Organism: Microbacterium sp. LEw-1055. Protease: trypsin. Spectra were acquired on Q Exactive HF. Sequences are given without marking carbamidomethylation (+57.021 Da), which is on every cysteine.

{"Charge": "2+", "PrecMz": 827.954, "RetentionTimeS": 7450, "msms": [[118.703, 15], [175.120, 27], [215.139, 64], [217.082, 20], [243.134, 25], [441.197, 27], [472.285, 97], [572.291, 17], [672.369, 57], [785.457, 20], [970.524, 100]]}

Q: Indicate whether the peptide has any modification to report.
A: No, there is none to report.

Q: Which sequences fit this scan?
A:
1. ELTDLINALAEPLSR, probability 99%

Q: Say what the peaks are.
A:
y1 175.120
y4 472.285
y6 672.369
y7 785.457
y9 970.524
b2 243.134
b5 572.291
b4-H2O 441.197
a2 215.139
int TD 217.082

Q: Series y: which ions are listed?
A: y1, y4, y6, y7 and y9.

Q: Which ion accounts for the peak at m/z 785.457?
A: m/z 785.457 is assigned as y7, that is, the last 7 residues (LAEPLSR), charge 1+.

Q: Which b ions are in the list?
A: b2 and b5.

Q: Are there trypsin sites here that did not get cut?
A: No.